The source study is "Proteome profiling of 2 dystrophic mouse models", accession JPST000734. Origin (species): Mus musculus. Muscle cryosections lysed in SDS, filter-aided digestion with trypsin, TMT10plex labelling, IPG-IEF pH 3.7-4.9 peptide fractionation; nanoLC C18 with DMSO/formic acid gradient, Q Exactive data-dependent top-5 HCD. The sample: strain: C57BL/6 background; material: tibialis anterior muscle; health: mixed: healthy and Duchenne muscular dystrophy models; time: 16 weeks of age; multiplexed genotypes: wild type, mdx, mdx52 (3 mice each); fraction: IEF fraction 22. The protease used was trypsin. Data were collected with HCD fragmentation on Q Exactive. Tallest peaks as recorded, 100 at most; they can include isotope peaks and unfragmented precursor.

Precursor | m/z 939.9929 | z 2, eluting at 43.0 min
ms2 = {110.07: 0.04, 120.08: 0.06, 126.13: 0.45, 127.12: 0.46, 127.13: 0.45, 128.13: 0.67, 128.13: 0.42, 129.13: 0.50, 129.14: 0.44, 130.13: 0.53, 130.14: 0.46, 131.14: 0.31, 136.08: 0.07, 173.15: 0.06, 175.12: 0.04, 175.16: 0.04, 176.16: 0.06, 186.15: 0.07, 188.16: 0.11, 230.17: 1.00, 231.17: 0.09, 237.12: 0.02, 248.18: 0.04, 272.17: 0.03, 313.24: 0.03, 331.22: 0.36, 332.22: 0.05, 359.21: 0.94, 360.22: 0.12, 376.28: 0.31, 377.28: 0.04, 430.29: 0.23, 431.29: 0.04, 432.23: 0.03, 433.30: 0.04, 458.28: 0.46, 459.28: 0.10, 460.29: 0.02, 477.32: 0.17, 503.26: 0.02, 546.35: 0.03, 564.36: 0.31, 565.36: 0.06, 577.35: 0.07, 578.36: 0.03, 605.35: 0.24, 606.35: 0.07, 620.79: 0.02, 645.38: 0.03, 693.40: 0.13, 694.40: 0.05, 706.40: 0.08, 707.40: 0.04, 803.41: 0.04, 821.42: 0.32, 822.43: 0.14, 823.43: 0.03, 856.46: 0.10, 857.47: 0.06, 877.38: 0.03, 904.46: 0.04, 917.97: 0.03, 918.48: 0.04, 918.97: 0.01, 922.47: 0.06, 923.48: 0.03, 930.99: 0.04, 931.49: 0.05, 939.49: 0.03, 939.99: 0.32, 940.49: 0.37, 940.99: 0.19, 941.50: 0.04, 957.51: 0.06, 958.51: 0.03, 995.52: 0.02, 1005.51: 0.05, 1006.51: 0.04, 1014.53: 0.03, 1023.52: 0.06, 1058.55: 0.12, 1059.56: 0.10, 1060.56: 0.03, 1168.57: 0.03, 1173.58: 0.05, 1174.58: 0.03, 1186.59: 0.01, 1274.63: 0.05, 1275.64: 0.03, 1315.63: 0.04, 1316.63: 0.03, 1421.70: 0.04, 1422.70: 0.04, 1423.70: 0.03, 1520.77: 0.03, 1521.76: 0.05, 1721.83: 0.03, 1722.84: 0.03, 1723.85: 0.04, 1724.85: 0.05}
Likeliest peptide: [TMT6plex]-EVFTDTTYESTK[TMT6plex] - 99%
Chemical formula: C78[13C]8H133N15[15N]2O29 | Precursor mass error: +2.6 ppm | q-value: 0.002 | Source protein: Myosin-binding protein C, fast-type (Mybpc2, Q5XKE0) | Residues: 686-697 | Neutral mass: 1877.971 Da | Peptide ends: one end was not made by the enzyme | Residues whose order the peaks leave open: none
Fragment assignments: 230.17: intact tag | 359.21: b_1 | 128.13: tag reporter | 130.13: tag reporter | 129.13: tag reporter | 130.14: tag reporter | 458.28: b_2 | 127.12: tag reporter | 126.13: tag reporter | 127.13: tag reporter | 129.14: tag reporter | 128.13: tag reporter | 940.49: p^2+ 13C | 331.22: a_1 | 939.99: p^2+ | 821.42: b_5 | 376.28: y_1 | 131.14: tag reporter | 564.36: y_3 | 605.35: b_3 | 430.29: a_2 | 940.99: p^2+ 13C2 | 477.32: y_2 | 822.43: b_5 13C | 693.40: y_4 | 1058.55: y_7 | 360.22: b_1 13C | 1059.56: y_7 13C | 459.28: b_2 13C | 856.46: y_5 | 231.17: intact tag 13C | 706.40: b_4 | 136.08: immonium Y | 577.35: a_3 | 606.35: b_3 13C | 957.51: y_6 | 120.08: immonium F | 1023.52: b_7 | 565.36: y_3 13C | 922.47: b_6 | 857.47: y_5 13C | 1005.51: b_7-18 | 1274.63: y_9 | 1521.76: y_11 13C | 1173.58: y_8 | 332.22: a_1 13C | 931.49: p-18^2+ 13C | 694.40: y_4 13C | 904.46: b_6-18 | 930.99: p-18^2+ | 1422.70: y_10 13C | 377.28: y_1 13C | 431.29: a_2 13C | 1421.70: y_10 | 1315.63: b_9 | 707.40: b_4 13C | 941.50: p^2+ 13C3 | 1006.51: b_7-18 13C | 803.41: b_5-18 | 1520.77: y_11 | 1275.64: y_9 13C | 923.48: b_6 13C | 578.36: a_3 13C | 1316.63: b_9 13C | 1174.58: y_8 13C | 958.51: y_6 13C | 546.35: y_3-18 | 823.43: b_5 13C2 | 1423.70: y_10 13C2 | 1060.56: y_7 13C2 | 1168.57: b_8-18 | 460.29: b_2 13C2 | 995.52: a_7 | 1186.59: b_8